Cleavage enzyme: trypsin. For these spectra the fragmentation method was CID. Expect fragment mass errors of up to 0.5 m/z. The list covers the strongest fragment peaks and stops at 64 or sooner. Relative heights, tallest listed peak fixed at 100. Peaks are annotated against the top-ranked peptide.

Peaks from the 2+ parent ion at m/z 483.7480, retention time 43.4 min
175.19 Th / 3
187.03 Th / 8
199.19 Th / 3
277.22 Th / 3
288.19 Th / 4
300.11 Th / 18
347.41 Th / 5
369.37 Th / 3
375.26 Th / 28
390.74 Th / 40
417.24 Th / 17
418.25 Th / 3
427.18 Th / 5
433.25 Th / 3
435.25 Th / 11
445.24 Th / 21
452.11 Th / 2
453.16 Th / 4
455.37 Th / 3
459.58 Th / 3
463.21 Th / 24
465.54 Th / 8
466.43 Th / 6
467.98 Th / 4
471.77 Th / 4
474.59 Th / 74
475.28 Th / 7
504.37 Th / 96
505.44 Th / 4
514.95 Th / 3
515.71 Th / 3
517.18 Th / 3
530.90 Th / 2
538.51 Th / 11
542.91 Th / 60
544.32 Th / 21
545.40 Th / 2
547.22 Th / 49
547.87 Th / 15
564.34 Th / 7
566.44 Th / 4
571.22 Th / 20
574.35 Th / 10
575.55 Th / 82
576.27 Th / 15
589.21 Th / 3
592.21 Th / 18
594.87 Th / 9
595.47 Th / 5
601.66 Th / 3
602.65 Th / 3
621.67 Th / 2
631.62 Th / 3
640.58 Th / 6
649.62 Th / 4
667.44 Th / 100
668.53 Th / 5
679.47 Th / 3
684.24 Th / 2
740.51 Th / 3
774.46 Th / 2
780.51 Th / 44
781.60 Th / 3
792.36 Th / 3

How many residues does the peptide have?
Residues: 8.

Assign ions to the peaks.
175.19 = y1 +R; 288.19 = y2 +L; 375.26 = y3 +S; 504.37 = y4 +E; 667.44 = y5 +Y; 780.51 = y6 +L; 390.74 = y6²⁺; 187.03 = b2 +AD; 300.11 = b3 +L; 463.21 = b4 +Y; 592.21 = b5 +E; 792.36 = b7 +SL; 445.24 = b4-H2O; 574.35 = b5-H2O; 774.46 = b7-H2O; 435.25 = a4; 474.59 = p-H2O²⁺; 505.44 = y4 iso1; 668.53 = y5 iso1; 781.60 = y6 iso1

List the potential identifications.
ADLYESLR (prob. 0.99)

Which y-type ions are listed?
y1, y2, y3, y4, y5 and y6.

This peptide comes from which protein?
M18 family aminopeptidase (SAMN02745229_02352, A0A1M5ZKM1, Butyrivibrio fibrisolvens), residues 477 to 484.